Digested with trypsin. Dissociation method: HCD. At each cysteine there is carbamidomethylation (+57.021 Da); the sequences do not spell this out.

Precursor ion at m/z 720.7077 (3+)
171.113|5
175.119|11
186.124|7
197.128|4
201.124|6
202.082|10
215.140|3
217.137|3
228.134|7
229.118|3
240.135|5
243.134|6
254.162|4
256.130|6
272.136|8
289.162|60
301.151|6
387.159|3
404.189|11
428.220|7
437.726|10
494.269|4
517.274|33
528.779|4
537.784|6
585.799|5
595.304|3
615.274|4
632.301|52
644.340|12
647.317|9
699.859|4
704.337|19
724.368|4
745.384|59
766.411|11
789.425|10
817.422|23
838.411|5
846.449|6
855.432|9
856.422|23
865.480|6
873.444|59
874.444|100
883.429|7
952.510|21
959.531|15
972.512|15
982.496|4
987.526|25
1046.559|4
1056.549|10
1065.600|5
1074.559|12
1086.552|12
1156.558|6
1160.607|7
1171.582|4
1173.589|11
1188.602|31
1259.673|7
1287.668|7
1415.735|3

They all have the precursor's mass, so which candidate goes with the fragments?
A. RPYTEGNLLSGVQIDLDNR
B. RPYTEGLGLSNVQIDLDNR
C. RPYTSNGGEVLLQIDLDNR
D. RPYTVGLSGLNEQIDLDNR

Which one? B, RPYTEGLGLSNVQIDLDNR.

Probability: 99%
Peaks accounted for: y1 (175.119), y2 (289.162), y3 (404.189), y4 (517.274), y5 (632.301), y6 (745.384), y7 (873.444), y8 (972.512), y9 (1086.552), y10 (1173.589), b2 (254.162), b5 (647.317), b6 (704.337), b7 (817.422), b8 (874.444), b8 2+ (437.726), b9 (987.526), b9 2+ (494.269), b10 (1074.559), b10 2+ (537.784), b11 (1188.602), b12 (1287.668), b12 2+ (644.340), b13 (1415.735), y2-NH3 (272.136), y3-NH3 (387.159), y5-NH3 (615.274), y7-H2O (855.432), y7-H2O 2+ (428.220), y10-NH3 (1156.558), b10-H2O (1056.549), b10-H2O 2+ (528.779), b11-NH3 (1171.582), b11-H2O 2+ (585.799), b13-NH3 2+ (699.859), a7 (789.425), a8 (846.449), a9 (959.531), a10 (1046.559), a11 (1160.607), a12 (1259.673), GL internal (171.113), LS internal (201.124), SN internal (202.082), VQ internal (228.134), ID internal (229.118), SNV internal (301.151)